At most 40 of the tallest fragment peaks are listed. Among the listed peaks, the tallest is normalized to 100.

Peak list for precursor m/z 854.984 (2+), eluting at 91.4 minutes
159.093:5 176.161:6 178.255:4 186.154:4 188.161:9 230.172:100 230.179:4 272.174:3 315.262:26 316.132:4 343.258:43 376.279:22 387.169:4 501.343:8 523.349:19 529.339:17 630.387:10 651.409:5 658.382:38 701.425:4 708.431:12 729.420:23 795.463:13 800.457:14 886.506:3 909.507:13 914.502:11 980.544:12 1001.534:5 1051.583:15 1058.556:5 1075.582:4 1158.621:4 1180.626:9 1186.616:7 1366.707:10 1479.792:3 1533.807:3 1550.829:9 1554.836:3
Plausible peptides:
  (tmt)-LWEAANSGQFK(tmt) - 99%
Mods: a TMT 6/10/11-plex tag on the N-terminus and a TMT 6/10/11-plex tag on K11; Molecular formula: C73[13C]8H123N17[15N]2O21; Theoretical neutral mass: 1707.9350 Da; Share of listed intensity explained: 90%; Protein: Formate dehydrogenase, alpha subunit (Dhaf_4271, B8FUK6); Order not fixed by the main ion series: none
Peaks accounted for:
- tag ion, 230.172
- b1, 343.258
- b3, 658.382
- a1, 315.262
- b4, 729.420
- y1, 376.279
- y2, 523.349
- b2, 529.339
- y8, 1051.583
- b5, 800.457
- y5, 795.463
- y6, 909.507
- y7, 980.544
- y4, 708.431
- b6, 914.502
- a3, 630.387
- y10, 1366.707
- y9, 1180.626
- a2, 501.343
- b9, 1186.616
- b7, 1001.534
- y3, 651.409
- b8, 1058.556
- imm(W), 159.093
- a4, 701.425
- internal-WE, 316.132
- internal-WEA, 387.169
- a9, 1158.621
- a6, 886.506

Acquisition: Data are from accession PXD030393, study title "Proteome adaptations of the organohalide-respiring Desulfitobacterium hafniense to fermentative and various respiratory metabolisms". The analysed material came from Desulfitobacterium hafniense DCB-2. Recorded for this sample: strain: DCB-2; material: cells; extract: OFF-Gel peptide fraction; fraction: 07. The peptides result from digestion with trypsin. Peptides were fragmented with HCD and the spectra were recorded on Orbitrap Fusion Lumos.